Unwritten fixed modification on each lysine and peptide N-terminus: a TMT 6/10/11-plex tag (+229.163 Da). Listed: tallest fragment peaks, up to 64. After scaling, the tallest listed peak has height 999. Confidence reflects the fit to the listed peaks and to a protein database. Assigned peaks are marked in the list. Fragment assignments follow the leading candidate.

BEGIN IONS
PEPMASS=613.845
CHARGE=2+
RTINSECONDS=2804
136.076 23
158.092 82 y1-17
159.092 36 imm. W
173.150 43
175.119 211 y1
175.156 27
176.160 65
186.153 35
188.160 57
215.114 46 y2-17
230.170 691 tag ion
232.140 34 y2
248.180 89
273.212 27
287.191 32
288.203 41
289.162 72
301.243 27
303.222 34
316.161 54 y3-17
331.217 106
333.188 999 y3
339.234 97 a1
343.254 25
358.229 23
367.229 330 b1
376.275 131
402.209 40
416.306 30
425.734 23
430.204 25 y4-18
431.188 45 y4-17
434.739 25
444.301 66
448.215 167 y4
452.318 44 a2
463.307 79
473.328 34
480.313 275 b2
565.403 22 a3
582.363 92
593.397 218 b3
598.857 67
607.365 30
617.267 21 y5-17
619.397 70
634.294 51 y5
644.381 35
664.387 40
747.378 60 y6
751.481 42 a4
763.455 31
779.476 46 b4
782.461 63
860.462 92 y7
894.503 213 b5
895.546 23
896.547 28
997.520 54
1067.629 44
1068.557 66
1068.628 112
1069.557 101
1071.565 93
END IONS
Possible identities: {"HLLWDTGR": "99%"}
Mods: only the fixed ones; Molecular formula: C53[13C]4H88N15[15N]O14; Backbone bonds with an ion: 7 of 7; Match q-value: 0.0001; Species: Drosophila melanogaster; Neutral mass: 1225.675 Da; Stretches of unproven order: none

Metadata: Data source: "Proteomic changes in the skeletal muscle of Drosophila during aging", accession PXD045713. The material is from Drosophila melanogaster. The protein sample was treated with trypsin for digestion. These are HCD spectra acquired on Orbitrap Fusion.